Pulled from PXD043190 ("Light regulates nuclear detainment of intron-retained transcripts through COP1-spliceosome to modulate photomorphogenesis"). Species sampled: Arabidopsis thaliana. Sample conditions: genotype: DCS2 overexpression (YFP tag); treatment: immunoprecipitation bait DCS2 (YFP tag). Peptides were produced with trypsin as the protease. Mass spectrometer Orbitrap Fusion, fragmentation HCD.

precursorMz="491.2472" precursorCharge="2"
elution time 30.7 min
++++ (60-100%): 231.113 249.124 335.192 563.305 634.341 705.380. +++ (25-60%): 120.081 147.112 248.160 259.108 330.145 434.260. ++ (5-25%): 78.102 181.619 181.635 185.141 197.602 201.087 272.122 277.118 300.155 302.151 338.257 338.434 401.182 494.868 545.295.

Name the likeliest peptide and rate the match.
{"EFAAEVSTK": "99%"}

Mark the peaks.
147.11,y_1
248.16,y_2
335.19,y_3
434.26,y_4
563.31,y_5
634.34,y_6
705.38,y_7
277.12,b_2
545.30,y_5-H2O
259.11,b_2-H2O
330.15,b_3-H2O
401.18,b_4-H2O
249.12,a_2
201.09,int(AE)
272.12,int(AAE)
300.16,int(AEV)
120.08,Imm-F

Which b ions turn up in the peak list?
b2.

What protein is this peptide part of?
Uncharacterized protein T6L1.21 (T6L1.21, Q9CAA2), residues 71 to 79 (shared; other genes: 5).